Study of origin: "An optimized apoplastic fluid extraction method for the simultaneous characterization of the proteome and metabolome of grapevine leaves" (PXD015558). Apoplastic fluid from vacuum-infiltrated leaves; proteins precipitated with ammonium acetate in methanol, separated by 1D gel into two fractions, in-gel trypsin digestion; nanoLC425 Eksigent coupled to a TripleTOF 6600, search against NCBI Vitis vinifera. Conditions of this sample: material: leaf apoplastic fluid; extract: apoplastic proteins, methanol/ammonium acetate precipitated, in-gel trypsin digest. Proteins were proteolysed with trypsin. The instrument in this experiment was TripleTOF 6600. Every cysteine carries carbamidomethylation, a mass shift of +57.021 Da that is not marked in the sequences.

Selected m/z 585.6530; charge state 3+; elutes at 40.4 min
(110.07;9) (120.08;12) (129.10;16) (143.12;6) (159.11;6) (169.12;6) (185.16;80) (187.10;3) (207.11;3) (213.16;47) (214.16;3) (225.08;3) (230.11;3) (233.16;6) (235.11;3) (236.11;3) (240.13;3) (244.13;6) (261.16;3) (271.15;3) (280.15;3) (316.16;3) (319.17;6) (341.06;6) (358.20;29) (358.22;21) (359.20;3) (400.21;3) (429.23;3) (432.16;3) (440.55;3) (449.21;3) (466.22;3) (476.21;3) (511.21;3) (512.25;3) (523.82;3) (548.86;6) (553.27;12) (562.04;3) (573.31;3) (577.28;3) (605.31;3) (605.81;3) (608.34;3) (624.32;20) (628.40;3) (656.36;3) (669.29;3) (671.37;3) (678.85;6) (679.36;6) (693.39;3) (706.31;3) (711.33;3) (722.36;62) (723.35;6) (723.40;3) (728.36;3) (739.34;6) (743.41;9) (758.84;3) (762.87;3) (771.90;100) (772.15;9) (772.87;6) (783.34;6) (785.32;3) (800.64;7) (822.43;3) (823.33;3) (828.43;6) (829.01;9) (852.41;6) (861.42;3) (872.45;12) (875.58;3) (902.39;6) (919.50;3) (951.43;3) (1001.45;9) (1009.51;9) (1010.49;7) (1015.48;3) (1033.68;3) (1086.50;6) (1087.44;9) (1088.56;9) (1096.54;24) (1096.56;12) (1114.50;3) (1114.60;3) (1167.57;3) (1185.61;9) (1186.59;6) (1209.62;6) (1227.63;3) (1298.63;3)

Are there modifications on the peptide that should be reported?
No modification to report.

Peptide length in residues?
Length: 17 residues.

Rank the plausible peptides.
VLVSFLSHESGGLAPNK
Estimated confidence: 99%

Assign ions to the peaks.
y2 +NK (261.16); y3 +P (358.20); y4 +A (429.23); y7 +GGL (656.36); y8 +S (743.41); y9 +E (872.45); y10 +H (1009.51); y11 +S (1096.54); y12 +L (1209.62); y12²⁺ (605.31); y13²⁺ +F (678.85); y14²⁺ +S (722.36); y15²⁺ +V (771.90); y16²⁺ +L (828.43); b2 +VL (213.16); y1-H2O (129.10); y2-NH3 (244.13); y15-H2O²⁺ (762.87); a2 (185.16); internal-VS-CO (159.11); internal-VS (187.10); internal-SF (235.11); imm(H) (110.07); b2 iso1 (214.16); y12²⁺ iso1 (605.81); y13²⁺ iso1 (679.36)

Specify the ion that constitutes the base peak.
It is y15²⁺ at m/z 771.90: the last 15 residues (VSFLSHESGGLAPNK), charge 2+.